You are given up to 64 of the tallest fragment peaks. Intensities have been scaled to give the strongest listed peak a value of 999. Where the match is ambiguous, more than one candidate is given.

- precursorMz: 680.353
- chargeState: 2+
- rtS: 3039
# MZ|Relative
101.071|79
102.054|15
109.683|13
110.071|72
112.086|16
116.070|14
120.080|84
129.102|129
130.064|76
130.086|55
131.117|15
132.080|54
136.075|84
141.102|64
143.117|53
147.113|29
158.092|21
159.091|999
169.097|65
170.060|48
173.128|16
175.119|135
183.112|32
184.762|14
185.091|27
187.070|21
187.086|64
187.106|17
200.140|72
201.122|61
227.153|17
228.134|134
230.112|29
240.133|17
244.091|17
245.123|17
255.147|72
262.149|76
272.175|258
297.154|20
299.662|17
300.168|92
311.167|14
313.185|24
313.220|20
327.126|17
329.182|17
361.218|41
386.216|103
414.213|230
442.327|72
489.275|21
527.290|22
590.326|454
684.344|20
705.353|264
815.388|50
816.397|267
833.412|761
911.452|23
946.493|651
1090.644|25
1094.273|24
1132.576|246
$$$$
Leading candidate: GGIWIQDTQVSR
P(correct): 0.99
Mods: none; Monoisotopic mass: 1358.6943 Da; Share of listed intensity explained: 78%; Bond coverage: 9 of 11; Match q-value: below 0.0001; Source protein: DNA repair protein RecN (HMPREF9195_01881, A0AA87NKW4); Order not fixed by the main ion series: G1-I3
Explained peaks:
101.071 → Imm-Q
112.086 → Imm-R-NH3
158.092 → y1-NH3
159.091 → Imm-W
169.097 → VS-H2O internal
175.119 → y1
187.106 → VS internal
200.140 → a3
228.134 → b3
230.112 → TQ internal
244.091 → QD internal
245.123 → y2-NH3
262.149 → y2
272.175 → IW-CO internal
300.168 → IW internal
329.182 → TQV internal
361.218 → y3
386.216 → a4
414.213 → b4
489.275 → y4
527.290 → b5
590.326 → y5
705.353 → y6
815.388 → y7-H2O
816.397 → y7-NH3
833.412 → y7
946.493 → y8
1132.576 → y9

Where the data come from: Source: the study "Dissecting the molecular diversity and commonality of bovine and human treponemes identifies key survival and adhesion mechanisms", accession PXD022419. Digestion of the proteins employed trypsin. Data were collected on Q Exactive.